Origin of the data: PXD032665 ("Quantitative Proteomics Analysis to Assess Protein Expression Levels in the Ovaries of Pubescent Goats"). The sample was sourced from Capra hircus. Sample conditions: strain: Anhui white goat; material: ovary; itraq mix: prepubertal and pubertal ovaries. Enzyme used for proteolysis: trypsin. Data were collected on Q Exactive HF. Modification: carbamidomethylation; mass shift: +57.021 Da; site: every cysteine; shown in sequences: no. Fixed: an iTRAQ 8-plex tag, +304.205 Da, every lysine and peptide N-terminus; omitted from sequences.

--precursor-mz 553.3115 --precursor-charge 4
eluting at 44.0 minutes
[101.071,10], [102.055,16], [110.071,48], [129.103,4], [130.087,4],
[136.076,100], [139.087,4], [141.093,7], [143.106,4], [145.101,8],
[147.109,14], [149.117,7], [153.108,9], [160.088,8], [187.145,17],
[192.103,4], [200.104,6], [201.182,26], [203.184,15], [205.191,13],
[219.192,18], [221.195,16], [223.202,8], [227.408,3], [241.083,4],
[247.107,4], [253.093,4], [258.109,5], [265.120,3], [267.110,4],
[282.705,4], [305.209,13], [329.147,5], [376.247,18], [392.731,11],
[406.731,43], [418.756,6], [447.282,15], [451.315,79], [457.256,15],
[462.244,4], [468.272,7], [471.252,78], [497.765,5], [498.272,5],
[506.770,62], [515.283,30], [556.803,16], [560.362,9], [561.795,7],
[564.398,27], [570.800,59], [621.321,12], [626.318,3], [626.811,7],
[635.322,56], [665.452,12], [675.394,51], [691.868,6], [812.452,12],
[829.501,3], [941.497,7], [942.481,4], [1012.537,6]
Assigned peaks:
y1 451.315
y2 564.398
y2++ 282.705
y3 665.452
b1 376.247
b2 447.282
b3 560.362
b4 675.394
b5 812.452
b5++ 406.731
b6 941.497
b6++ 471.252
b7 1012.537
b7++ 506.770
b8++ 570.800
b9++ 635.322
b10++ 691.868
b6-H2O++ 462.244
b7-H2O++ 497.765
b8-H2O++ 561.795
b9-H2O++ 626.318
b9-NH3++ 626.811
AQ internal 200.104
YT-H2O internal 247.107
DH internal 253.093
QE internal 258.109
YT internal 265.120
HE internal 267.110
EAQ internal 329.147
immonium Q 101.071
immonium E 102.055
immonium H 110.071
immonium Y 136.076
Rank 1: AALDHEAQELYTLK
Certainty: very strong, 99%
Runners-up: nothing close
Modified residues: only the fixed ones
Formula: C85[13C]14H160N24[15N]2O30
Precursor error: -1.6 ppm
Backbone bonds with an ion: 13 of 13
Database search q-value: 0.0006
Order not fixed by the main ion series: none